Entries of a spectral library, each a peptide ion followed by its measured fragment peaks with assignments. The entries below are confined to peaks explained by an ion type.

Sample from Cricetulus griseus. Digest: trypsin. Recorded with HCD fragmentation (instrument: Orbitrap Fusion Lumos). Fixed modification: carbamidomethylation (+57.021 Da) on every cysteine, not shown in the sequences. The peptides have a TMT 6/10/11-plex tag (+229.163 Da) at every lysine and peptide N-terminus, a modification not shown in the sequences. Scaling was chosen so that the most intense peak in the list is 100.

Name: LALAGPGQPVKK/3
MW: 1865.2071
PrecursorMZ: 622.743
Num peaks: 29
230.170 100 intact tag
283.140 11 PGQ internal
315.259 23 a1
343.255 43 b1
376.276 26 y1
386.297 8 a2
414.291 57 b2
465.331 63 y4^2
499.381 9 a3
527.376 47 b3
597.884 5 y7-17^2
598.412 49 b4
606.397 28 y7^2
617.068 12 precursor-17^3
634.908 42 y8^2
655.434 56 b5
670.427 26 y9^2
726.969 18 y10^2
733.533 19 y2
745.976 6 b11^2
762.487 20 y11^2
809.508 15 b7
832.601 7 y3
909.571 7 a8
929.654 67 y4
937.566 28 b8
1211.785 12 y7
1268.809 14 y8
1339.844 10 y9
Estimated probability: 0.99

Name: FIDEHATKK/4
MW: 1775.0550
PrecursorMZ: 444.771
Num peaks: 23
120.081 4 Imm-F
181.109 3 HA-28 internal
209.103 7 HA internal
230.170 54 intact tag
249.098 15 EH-18 internal
267.109 10 EH internal
348.232 9 y5^3
349.245 11 a1
367.272 8 y2^2
376.277 19 y1
377.239 32 b1
417.794 45 y3^2
436.229 5 b5^2
453.313 100 y4^2
459.313 3 TK internal
462.328 6 a2
490.324 17 b2
521.843 9 y5^2
530.350 3 ATK internal
605.350 100 b3
643.878 4 y7^2
706.398 19 a4
734.393 44 b4
Estimated probability: 0.99

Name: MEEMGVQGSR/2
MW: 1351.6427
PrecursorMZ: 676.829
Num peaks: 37
158.092 17 y1-17
175.119 35 y1
186.087 5 QG internal
230.170 68 intact tag
245.124 11 y2-17
259.092 3 EE internal
262.151 3 y2
302.146 12 y3-17
319.172 9 y3
333.216 18 a1
361.211 21 b1
390.134 3 EEM internal
430.204 11 y4-17
447.154 3 EEMG internal
447.231 6 y4
462.258 10 a2
490.254 24 b2
546.300 4 y5
586.293 3 y6-17
591.300 12 a3
603.321 16 y6
619.296 46 b3
667.824 20 precursor-18^2
722.341 5 a4
734.361 35 y7
750.336 22 b4
789.347 4 b5-18
807.357 100 b5
845.393 4 y8-18
863.404 31 y8
878.431 26 a6
906.426 39 b6
974.435 4 y9-18
992.446 37 y9
1006.489 4 a7
1034.484 19 b7
1091.506 7 b8
Estimated probability: 0.99

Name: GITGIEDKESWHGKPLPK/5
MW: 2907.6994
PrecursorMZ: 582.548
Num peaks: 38
159.092 23 Imm-W
195.088 5 HG internal
230.171 74 intact tag
237.168 5 y2^2
287.192 5 b1
372.282 6 a2
376.277 23 y1
400.276 11 b2
412.273 13 y7^3
415.287 19 GK internal
473.329 100 y2
487.309 8 KE internal
501.324 8 b3
520.866 12 y5^2
549.377 83 y6^2
552.347 8 HGK internal
558.346 51 b4
586.414 5 y3
602.335 9 EDK internal
617.906 40 y7^2
623.669 7 b13^3
625.424 7 GKPL internal
636.883 12 b8^2
643.435 6 a5
671.430 18 b5
683.466 45 y4
701.404 31 b9^2
703.753 5 y12^3
710.946 7 y8^2
735.915 20 b10-18^2
744.920 43 b10^2
746.767 11 y13^3
754.462 7 y9^2
800.472 5 b6
803.469 6 y15^3
828.954 7 b11-18^2
837.959 21 b11^2
915.499 19 b7
Estimated probability: 0.99

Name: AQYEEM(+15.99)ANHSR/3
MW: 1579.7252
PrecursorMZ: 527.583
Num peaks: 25
136.076 47 Imm-Y
175.119 19 y1
200.108 7 y3^2
230.170 81 intact tag
262.151 20 y2
301.207 26 b1
399.210 19 y3
401.270 11 a2
429.265 100 b2
496.226 12 y4-17
506.250 9 precursor-64^3
513.253 22 y4
564.333 18 a3
567.262 5 y5-17
575.304 5 b3-17
584.290 39 y5
592.329 52 b3
667.326 27 y6-64
693.376 17 a4
721.371 43 b4
796.369 16 y7-64
822.420 10 a5
832.402 6 b5-18
850.414 30 b5
933.456 5 b6-64
Estimated probability: 0.99

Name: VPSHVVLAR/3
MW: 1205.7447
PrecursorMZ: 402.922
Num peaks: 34
157.134 4 LA-28 internal
158.092 17 y1-17
171.149 10 VV-28 internal
175.119 50 y1
185.129 6 LA internal
185.165 13 VL-28 internal
199.144 11 VV internal
209.140 6 HV-28 internal
213.160 11 VL internal
229.130 23 y2-17
230.170 66 intact tag
237.135 3 HV internal
246.156 9 y2
284.197 3 VLA internal
301.244 37 a1
312.228 5 VVL internal
316.690 6 b4-18^2
325.695 10 b4^2
329.239 100 b1
342.214 11 y3-17
347.722 3 y6^2
359.241 17 y3
426.291 14 b2
441.282 3 y4-17
458.308 56 y4
485.329 25 a3
495.313 29 b3-18
513.324 86 b3
557.377 35 y5
622.388 8 a4
650.383 7 b4
694.436 3 y6
781.469 4 y7
878.522 2 y8
Estimated probability: 0.99